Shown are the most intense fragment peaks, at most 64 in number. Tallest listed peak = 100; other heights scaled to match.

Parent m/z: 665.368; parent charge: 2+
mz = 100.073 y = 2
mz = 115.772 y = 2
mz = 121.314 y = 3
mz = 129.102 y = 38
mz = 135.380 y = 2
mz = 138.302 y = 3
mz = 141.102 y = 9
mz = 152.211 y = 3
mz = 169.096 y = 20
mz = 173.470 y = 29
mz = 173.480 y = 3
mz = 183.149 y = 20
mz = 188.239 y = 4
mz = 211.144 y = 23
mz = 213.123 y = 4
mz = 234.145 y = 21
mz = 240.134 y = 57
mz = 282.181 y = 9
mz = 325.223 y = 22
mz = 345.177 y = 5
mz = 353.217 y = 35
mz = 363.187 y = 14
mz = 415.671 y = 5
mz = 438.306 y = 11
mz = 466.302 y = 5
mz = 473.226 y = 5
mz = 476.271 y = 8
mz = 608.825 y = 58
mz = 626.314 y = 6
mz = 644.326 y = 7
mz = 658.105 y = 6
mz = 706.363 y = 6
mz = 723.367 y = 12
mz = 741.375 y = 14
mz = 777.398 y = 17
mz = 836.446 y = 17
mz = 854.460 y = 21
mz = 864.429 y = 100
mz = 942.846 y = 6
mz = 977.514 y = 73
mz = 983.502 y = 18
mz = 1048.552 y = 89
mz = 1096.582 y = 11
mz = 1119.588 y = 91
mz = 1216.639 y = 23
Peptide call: LPAALSATEIEKS [confident]
Modifications: none
Chemical formula: C58H100N14O21
Calculated monoisotopic mass: 1328.7187 Da
Matched intensity: 82%
Protein: Tumor necrosis factor receptor superfamily member 17 (TNFRSF17, Q02223)
Location: 168-180
Species: Homo sapiens
Observed mass: 1328.721 Da
Annotated peaks: 141.102 = int. PA-CO | 169.096 = int. PA | 183.149 = a2 | 211.144 = b2 | 234.145 = y2 | 240.134 = int. PAA | 282.181 = b3 | 325.223 = a4 | 345.177 = y3-H2O | 353.217 = b4 | 363.187 = y3 | 438.306 = a5 | 466.302 = b5 | 473.226 = int. TEIE | 476.271 = y4 | 608.825 = y12++ | 706.363 = y6 | 777.398 = y7 | 836.446 = b9-H2O | 854.460 = b9 | 864.429 = y8 | 977.514 = y9 | 1048.552 = y10 | 1096.582 = b11 | 1119.588 = y11 | 1216.639 = y12

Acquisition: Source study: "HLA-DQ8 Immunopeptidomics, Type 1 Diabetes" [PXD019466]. Sample species: Homo sapiens. Recorded for this sample: material: B lymphoblastoid cells (EBV-transformed), HLA-DQ8 immunopurified peptides; extract: anti-HLA-DQ immunoaffinity, acid elution. Digestion protocol: none (no protease). Recorded on Orbitrap Fusion.